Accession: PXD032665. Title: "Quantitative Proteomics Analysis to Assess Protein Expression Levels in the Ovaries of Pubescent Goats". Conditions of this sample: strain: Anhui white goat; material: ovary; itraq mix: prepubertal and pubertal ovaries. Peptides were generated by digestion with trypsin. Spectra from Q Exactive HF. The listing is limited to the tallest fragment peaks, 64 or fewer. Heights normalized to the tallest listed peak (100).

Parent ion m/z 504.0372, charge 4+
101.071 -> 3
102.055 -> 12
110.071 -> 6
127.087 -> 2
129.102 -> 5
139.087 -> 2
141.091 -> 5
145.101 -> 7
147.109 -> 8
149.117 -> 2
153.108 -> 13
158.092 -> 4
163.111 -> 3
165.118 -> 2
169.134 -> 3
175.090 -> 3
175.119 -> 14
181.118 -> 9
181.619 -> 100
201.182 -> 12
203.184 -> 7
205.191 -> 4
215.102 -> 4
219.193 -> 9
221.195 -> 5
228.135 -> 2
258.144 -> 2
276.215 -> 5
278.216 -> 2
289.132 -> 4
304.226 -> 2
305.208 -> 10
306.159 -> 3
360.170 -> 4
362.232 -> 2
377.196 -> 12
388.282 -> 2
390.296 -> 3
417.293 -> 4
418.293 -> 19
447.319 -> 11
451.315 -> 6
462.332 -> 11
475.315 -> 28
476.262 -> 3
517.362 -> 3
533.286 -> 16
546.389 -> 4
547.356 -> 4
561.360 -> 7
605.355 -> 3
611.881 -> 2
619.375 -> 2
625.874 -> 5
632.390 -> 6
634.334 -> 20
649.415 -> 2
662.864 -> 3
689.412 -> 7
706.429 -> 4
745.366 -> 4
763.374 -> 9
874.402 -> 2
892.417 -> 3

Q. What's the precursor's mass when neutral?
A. It comes to 2012.120 Da, via (m/z − 1.00728) × 4.

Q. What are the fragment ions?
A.
y1+ +R 175.119
y2+ +M 306.159
y3+ +A 377.196
y4+ +V 476.262
y5+ +G 533.286
y6+ +T 634.334
y7+ +E 763.374
y8+ +E 892.417
y9++ +K[+304.2054] 662.864
b1+ +[+304.2054]-L 418.293
b2+ +V 517.362
b3+ +D[+57.0215] 689.412
b4++ +K[+304.2054] 561.360
b5++ +E 625.874
y1-NH3+ 158.092
y2-NH3+ 289.132
y3-NH3+ 360.170
y7-H2O+ 745.366
y8-H2O+ 874.402
a1+ 390.296
GVA internal 228.135
TGV internal 258.144
Imm-E 102.055

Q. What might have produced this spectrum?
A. {"[+304.2054]-LVD[+57.0215]K[+304.2054]EETGVAMR": "90%"}

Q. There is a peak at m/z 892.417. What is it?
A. Peak at m/z 892.417, assigned y8+: the last 8 residues (EETGVAMR), charge 1+.